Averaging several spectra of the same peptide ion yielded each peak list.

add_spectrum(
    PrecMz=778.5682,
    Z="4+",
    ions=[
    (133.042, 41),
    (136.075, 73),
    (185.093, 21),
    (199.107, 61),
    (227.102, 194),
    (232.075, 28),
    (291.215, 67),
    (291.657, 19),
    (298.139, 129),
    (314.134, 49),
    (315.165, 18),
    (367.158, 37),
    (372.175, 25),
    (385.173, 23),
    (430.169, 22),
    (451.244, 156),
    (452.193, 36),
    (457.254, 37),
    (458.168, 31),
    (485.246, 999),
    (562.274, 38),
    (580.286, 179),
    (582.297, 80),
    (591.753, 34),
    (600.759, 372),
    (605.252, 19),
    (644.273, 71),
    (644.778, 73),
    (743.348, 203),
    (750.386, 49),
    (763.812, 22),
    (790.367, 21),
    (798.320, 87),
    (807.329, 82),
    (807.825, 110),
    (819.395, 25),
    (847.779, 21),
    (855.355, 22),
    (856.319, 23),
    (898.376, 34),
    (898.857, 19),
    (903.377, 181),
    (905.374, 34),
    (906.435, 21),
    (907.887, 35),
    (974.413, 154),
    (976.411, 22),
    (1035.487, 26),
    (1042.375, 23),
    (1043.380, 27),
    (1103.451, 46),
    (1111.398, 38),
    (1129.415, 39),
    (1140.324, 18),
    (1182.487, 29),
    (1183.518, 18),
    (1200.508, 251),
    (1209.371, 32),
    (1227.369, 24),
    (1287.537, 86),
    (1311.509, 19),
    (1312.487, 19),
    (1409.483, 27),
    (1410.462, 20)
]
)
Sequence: [iTRAQ4plex]-GGPEPPAS[Phospho]SEM[Oxidation]DDNSLSPEAC[Carbamidomethyl]YEC[Carbamidomethyl]K[iTRAQ4plex], 50%; [iTRAQ4plex]-GGPEPPASS[Phospho]EM[Oxidation]DDNSLSPEAC[Carbamidomethyl]YEC[Carbamidomethyl]K[iTRAQ4plex], 45%
Source protein: Fibrillin-1 (Fbn1, Q61554)
Residues: 2697-2721
Species: Mus musculus
Fragment annotation for the first candidate: immonium C(cam) (133.04) | immonium Y (136.08) | int SP (185.09) | int PE-CO (199.11) | int PE (227.10) | int AC[Carbamidomethyl] (232.08) | y1+ (291.22) | int PEA (298.14) | int SPE (314.13) | int NSL (315.17) | y4++ (372.18) | int SPEA (385.17) | y2+ (451.24) | y5++ (452.19) | a4+ (457.25) | int PEAC[Carbamidomethyl] (458.17) | b4+ (485.25) | y3-H2O+ (562.27) | y3+ (580.29) | b5+ (582.30) | y8-H2O++ (591.75) | y8++ (600.76) | y9++ (644.27) | y9++ isotope (644.78) | y4+ (743.35) | b7+ (750.39) | y5+ (903.38) | b9-H3PO4+ (906.44) | y6+ (974.41) | b10-H3PO4+ (1035.49) | y7+ (1103.45) | y8+ (1200.51) | y9+ (1287.54)

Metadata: Species of origin: Mus musculus. Fragmented using HCD.